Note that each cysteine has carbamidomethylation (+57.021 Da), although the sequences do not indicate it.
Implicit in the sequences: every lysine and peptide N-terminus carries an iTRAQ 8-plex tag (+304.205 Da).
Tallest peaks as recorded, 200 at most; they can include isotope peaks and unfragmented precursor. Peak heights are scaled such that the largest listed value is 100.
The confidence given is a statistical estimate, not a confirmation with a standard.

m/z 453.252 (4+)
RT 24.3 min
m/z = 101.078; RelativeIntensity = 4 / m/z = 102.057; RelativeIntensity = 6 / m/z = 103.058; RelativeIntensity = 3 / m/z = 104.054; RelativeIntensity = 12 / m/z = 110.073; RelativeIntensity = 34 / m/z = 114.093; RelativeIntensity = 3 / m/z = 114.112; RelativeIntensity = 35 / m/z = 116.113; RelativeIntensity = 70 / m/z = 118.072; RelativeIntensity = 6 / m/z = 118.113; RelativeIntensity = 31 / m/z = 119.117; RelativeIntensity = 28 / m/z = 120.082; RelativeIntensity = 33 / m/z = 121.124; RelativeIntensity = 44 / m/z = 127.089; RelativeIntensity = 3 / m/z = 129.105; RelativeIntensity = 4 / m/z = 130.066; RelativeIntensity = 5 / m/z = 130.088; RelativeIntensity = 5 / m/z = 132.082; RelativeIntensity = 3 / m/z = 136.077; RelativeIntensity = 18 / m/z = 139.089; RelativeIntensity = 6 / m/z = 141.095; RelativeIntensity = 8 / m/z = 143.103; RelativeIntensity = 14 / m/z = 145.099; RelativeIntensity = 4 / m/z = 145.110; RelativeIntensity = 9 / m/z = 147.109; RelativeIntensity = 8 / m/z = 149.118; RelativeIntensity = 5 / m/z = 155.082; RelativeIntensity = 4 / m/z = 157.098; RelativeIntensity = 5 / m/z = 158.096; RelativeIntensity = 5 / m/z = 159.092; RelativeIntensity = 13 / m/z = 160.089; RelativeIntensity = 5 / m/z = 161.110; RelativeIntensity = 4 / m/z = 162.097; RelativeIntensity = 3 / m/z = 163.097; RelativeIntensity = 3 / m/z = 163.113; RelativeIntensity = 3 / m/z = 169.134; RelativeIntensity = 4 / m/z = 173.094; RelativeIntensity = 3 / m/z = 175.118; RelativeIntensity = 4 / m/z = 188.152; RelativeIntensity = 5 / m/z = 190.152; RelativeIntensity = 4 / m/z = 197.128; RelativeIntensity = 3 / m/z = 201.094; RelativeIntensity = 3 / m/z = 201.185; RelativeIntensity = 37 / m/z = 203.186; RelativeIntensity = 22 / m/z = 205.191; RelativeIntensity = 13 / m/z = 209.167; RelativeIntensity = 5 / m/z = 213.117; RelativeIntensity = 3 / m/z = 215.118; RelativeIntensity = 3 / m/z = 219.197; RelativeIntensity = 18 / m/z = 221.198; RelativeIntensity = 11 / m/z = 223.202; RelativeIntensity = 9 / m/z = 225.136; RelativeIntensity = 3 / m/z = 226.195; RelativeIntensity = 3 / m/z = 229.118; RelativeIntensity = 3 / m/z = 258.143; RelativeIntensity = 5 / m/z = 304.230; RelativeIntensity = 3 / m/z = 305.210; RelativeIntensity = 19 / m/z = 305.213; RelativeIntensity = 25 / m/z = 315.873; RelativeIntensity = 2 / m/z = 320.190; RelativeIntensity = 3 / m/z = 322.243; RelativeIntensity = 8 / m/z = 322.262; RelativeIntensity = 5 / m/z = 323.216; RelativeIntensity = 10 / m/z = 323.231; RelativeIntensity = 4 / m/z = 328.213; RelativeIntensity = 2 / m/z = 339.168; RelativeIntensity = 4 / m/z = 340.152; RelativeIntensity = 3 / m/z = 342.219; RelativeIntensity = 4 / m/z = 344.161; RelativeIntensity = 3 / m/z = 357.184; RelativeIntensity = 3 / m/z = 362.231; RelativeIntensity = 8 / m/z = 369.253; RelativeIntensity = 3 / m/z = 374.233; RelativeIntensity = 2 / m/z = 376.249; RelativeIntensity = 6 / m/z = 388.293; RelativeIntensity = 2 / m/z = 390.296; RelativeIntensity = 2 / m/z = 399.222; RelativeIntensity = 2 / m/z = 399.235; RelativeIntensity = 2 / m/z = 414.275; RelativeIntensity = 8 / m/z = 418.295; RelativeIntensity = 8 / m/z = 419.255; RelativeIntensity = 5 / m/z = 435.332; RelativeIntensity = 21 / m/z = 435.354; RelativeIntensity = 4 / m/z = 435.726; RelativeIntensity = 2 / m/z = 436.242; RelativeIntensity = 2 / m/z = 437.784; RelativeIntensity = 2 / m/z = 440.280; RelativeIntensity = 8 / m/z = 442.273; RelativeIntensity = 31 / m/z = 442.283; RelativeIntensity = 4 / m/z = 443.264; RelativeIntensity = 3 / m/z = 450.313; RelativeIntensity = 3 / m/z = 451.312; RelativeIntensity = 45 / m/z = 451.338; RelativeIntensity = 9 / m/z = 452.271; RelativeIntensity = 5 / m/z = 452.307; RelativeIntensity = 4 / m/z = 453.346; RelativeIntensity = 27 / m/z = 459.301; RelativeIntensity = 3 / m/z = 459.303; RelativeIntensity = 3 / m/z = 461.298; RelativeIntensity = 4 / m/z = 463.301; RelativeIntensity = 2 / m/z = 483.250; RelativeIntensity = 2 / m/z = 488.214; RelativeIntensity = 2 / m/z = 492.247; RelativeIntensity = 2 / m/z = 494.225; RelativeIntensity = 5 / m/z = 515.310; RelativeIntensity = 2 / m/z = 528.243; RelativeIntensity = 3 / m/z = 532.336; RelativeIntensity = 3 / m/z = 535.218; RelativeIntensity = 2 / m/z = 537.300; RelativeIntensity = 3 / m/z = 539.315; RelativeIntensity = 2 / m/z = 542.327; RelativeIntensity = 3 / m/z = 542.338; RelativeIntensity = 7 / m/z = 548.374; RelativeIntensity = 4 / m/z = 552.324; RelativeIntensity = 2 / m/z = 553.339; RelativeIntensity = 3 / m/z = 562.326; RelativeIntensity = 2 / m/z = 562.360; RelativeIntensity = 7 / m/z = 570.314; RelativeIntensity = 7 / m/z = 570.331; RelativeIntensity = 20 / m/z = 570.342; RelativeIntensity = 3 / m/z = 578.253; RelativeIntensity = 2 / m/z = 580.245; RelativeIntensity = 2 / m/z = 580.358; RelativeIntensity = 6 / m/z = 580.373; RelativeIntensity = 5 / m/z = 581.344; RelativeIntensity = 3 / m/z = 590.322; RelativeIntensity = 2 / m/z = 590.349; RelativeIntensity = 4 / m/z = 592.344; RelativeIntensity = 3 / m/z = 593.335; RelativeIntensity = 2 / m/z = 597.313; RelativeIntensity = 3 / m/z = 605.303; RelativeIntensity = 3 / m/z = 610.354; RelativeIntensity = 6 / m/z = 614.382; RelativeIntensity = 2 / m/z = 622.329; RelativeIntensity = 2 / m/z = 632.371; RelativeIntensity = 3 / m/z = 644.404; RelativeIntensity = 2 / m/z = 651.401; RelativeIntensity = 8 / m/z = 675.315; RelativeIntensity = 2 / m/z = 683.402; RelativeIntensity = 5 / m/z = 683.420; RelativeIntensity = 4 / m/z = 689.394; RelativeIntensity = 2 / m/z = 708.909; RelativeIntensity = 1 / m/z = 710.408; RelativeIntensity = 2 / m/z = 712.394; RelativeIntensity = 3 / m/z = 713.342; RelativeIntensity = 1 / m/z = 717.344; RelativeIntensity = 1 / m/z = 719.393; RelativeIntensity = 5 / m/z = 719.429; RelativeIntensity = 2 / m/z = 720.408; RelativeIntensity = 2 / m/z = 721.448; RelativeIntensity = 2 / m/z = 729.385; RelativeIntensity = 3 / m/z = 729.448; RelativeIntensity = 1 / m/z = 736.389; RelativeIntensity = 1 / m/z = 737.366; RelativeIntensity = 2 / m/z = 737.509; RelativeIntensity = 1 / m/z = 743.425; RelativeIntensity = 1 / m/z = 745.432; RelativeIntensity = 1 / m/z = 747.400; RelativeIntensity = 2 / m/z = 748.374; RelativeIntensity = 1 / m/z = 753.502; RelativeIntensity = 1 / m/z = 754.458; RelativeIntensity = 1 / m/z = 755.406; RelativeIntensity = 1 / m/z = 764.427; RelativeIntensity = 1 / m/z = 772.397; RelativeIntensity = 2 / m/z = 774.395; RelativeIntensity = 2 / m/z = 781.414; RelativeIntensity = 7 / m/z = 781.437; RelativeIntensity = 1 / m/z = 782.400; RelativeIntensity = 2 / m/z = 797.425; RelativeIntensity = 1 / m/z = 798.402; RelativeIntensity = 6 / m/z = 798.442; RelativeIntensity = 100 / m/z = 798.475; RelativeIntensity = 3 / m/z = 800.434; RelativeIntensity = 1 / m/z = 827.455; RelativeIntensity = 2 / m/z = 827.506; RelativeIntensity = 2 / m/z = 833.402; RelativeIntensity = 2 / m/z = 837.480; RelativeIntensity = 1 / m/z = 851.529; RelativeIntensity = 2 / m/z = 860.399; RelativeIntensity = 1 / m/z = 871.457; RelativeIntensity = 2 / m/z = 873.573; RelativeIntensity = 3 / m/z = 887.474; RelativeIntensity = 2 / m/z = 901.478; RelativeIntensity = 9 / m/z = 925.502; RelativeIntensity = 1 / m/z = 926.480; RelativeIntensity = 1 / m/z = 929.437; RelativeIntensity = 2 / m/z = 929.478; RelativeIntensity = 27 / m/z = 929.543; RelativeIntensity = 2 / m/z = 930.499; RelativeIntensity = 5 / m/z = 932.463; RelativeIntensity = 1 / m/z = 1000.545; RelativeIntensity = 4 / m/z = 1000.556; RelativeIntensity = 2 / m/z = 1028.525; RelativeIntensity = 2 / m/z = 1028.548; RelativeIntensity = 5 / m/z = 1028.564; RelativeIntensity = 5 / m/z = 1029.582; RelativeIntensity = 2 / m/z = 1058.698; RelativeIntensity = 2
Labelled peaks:
451.31,y1
580.36,y2
651.40,y3
442.27,b1
570.33,b2
683.42,b3
798.44,b4
929.48,b5
1028.55,b6
562.36,y2-H2O
764.43,y4-H2O
552.32,b2-H2O
781.41,b4-NH3
414.28,a1
542.34,a2
1000.56,a6
104.05,imm(M)
110.07,imm(H)
305.21,intact tag
114.11,reporter
116.11,reporter
118.11,reporter
119.12,reporter
Best match: HQLDMVMAEK
Reliability: high
Modifications: only the fixed ones | Molecular formula: C64[13C]14H132N20[15N]2O22S2 | Matched intensity: 39% | Bonds covered: 9 of 9 | Protein match: ELK domain-containing protein (AKAP9, A0ABI7WJN9) | Residues: 2386-2395 | Neutral mass: 1808.979 Da | Residues the ladder does not order: none

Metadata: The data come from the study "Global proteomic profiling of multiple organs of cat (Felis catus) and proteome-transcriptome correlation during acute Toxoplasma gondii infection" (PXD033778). Source species: Felis catus. Protease used: trypsin. The experiment used TripleTOF 5600 as its mass spectrometer.